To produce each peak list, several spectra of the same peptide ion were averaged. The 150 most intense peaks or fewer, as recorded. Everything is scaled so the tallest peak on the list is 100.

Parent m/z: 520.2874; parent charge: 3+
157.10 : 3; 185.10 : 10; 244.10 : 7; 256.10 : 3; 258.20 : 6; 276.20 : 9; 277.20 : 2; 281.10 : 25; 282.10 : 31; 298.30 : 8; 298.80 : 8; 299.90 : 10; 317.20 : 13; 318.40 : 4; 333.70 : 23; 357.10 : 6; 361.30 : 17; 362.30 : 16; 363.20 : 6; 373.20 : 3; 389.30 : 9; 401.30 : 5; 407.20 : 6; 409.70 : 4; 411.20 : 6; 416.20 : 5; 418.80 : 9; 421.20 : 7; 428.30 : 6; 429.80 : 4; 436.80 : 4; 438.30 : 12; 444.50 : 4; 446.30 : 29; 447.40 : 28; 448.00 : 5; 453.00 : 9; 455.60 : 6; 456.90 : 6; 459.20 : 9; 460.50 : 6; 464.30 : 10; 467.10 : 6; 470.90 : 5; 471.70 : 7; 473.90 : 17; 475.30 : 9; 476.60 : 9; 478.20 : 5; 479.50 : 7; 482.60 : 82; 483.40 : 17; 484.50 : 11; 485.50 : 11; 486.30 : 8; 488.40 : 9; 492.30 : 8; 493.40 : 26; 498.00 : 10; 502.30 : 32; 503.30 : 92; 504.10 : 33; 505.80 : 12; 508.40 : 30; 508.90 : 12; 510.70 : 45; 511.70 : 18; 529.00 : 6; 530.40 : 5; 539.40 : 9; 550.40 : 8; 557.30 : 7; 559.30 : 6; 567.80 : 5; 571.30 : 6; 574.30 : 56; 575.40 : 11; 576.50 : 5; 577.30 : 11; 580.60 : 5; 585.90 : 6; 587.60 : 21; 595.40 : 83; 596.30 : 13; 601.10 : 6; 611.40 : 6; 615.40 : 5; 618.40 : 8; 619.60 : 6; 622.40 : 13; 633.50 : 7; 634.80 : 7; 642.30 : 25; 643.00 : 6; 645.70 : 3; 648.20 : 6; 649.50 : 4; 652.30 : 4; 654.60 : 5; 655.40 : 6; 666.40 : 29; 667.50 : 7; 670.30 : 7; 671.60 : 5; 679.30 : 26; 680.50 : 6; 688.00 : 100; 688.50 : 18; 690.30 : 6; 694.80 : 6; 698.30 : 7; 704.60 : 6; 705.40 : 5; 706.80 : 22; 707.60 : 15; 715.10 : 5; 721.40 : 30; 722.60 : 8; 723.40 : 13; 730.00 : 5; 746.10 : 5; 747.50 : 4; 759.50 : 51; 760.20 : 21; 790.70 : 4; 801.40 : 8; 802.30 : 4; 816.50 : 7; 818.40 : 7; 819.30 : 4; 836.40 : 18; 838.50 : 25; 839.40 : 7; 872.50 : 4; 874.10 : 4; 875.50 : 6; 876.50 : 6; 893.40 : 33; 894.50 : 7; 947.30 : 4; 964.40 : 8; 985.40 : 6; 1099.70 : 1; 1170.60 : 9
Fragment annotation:
- 276.20: y2
- 389.30: y3
- 503.30: y4
- 574.30: y5
- 721.40: y6
- 361.30: y6++
- 836.40: y7
- 418.80: y7++
- 893.40: y8
- 964.40: y9
- 482.60: y9++
- 539.40: y10++
- 688.00: y13++
- 185.10: b2
- 282.10: b3
- 595.40: b6
- 666.40: b7
- 333.70: b7++
- 838.50: b9
- 493.40: b10++
- 1170.60: b12
- 642.30: b13++
- 706.80: b14++
- 258.20: y2-H2O
- 557.30: y5-NH3
- 473.90: y9-H2O++
- 464.30: b5-H2O
- 157.10: a2
- 723.40: y14++ or b8
- 504.10: y4 iso1
- 575.40: y5 iso1
- 596.30: b6 iso1
- 667.50: b7 iso1
- 722.60: y6 iso1
- 839.40: b9 iso1
- 894.50: y8 iso1
Peptide call: IAPSLLAGDFANLEK (confident)
Modifications: none
Chemical formula: C71H115N17O22
Bond coverage: 12 of 14
Protein match: Ribulose-phosphate 3-epimerase (SPAC31G5.05c, O14105)
Protein positions: 6-20
Protein's organism: Schizosaccharomyces pombe
Stretches of unproven order: I1-A2, S4-L5

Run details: Sample source (organism): Schizosaccharomyces pombe. The fragments were produced by CID. Expect fragment mass errors of up to 0.5 m/z.